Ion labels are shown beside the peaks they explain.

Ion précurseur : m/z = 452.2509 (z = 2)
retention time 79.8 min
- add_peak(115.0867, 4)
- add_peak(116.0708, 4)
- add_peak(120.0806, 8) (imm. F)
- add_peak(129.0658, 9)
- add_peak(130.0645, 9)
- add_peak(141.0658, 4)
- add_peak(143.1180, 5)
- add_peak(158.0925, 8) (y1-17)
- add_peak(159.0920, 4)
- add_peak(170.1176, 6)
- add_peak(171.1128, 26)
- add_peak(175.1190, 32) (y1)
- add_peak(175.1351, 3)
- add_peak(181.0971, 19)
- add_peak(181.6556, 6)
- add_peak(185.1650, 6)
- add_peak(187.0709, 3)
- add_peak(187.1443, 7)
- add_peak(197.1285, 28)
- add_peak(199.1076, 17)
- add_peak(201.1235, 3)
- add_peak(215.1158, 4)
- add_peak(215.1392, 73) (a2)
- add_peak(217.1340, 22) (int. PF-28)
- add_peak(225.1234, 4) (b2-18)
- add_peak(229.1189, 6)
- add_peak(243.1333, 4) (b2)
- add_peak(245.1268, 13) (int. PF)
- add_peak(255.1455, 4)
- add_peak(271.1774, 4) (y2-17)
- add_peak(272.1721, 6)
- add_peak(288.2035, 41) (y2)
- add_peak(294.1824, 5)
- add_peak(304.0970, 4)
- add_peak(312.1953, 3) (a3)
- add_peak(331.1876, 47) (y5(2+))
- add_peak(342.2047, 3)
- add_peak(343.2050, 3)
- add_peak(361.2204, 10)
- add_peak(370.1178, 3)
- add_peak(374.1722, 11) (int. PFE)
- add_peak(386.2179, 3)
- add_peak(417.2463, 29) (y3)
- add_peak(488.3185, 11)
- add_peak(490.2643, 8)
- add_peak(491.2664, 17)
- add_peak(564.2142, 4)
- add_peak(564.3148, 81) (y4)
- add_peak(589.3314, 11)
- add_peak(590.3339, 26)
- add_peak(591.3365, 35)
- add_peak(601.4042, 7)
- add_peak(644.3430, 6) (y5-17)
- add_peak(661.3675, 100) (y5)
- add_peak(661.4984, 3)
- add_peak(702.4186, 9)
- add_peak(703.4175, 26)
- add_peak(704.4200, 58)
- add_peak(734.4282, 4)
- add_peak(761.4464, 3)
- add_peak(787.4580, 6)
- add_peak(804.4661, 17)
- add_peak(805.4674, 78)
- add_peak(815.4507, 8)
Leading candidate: EIPFELR (prob. 0.99)
PTMs: none
Formula: C42H66N10O12
Theoretical neutral mass: 902.4862 Da
Intensity explained: 47%
Backbone bonds with an ion: 5 of 6
Species: Mycobacterium tuberculosis
Order not shown by the fragments: E1-I2

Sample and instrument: Biological source: Mycobacterium tuberculosis H37Rv. The proteins underwent trypsin digestion. The mass spectrometer used for acquisition was Orbitrap Eclipse.